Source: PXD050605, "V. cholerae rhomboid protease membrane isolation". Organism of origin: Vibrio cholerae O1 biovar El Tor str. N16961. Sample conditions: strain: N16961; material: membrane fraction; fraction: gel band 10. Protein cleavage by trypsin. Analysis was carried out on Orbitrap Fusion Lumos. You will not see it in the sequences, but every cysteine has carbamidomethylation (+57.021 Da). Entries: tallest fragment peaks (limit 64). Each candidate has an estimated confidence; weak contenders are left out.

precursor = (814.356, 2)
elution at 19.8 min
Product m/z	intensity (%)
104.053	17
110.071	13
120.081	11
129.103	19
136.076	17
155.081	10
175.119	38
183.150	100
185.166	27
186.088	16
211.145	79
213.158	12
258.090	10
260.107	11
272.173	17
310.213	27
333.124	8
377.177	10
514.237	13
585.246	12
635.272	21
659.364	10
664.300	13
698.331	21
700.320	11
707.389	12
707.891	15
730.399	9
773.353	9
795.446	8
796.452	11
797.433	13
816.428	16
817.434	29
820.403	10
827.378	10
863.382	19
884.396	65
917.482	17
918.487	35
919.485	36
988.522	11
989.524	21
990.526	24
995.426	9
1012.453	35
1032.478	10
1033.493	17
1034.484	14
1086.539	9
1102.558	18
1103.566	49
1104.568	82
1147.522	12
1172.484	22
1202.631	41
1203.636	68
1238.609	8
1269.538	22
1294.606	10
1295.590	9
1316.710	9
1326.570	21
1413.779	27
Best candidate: LGMGPCQGELCSYR [0.99]
Molecular formula: C66H106N20O22S3
Calculated monoisotopic mass: 1626.6953 Da
From protein: glycerol-3-phosphate dehydrogenase (VC_A0747, Q9KLJ7)
Residues: 464-477
Stretches of unproven order: L1-M3, C11-Y13
Peak assignments: 104.05 is M immonium, 136.08 is Y immonium, 175.12 is y1, 585.25 is y4, 635.27 is y10++, 698.33 is y5, 827.38 is y6, 884.40 is y7, 995.43 is y8-NH3, 1012.45 is y8, 1172.48 is y9, 1269.54 is y10, 1326.57 is y11